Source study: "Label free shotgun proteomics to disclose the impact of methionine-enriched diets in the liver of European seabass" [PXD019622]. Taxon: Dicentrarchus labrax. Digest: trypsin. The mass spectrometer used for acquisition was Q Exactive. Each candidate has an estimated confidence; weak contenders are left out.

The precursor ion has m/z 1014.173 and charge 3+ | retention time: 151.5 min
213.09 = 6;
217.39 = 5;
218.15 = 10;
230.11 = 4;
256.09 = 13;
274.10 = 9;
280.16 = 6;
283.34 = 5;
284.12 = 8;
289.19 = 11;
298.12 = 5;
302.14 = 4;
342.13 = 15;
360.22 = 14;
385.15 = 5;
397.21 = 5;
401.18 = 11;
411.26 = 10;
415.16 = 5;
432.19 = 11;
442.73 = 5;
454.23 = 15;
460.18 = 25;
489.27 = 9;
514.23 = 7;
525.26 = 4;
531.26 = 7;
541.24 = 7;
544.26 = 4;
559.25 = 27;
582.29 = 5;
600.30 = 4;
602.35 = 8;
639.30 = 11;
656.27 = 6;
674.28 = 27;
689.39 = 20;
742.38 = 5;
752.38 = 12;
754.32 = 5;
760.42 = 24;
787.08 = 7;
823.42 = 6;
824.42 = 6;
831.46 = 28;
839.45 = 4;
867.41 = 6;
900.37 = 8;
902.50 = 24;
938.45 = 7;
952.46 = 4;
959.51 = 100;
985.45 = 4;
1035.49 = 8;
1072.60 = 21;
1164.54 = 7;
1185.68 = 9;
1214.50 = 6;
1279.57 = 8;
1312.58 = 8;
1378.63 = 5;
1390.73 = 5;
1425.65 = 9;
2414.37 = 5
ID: GSEWVDPEDPTVIAETELLGAAASIEAAAK, almost certain
Modifications: none; Monoisotopic mass: 3039.4924 Da; Explained intensity: 73%; Bond coverage: 19 of 29; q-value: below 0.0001; Measured neutral mass: 3039.497 Da
Peak annotations: {"y2": 218.15, "y3": 289.19, "y4": 360.22, "y5": 489.27, "y6": 602.35, "y7": 689.39, "y8": 760.42, "y9": 831.46, "y10": 902.50, "y11": 959.51, "y12": 1072.60, "y13": 1185.68, "b3": 274.10, "b4": 460.18, "b5": 559.25, "b6": 674.28, "b8": 900.37, "b12": 1312.58, "b13": 1425.65, "b3-18": 256.09, "b5-18": 541.24, "b6-18": 656.27, "a4": 432.19, "a5": 531.26, "internal DP": 213.09, "internal AAS": 230.11, "internal AET-18": 284.12, "internal AET": 302.14, "internal DPE": 342.13, "internal WVD": 401.18, "internal PTVI": 411.26, "internal PEDPTV": 639.30}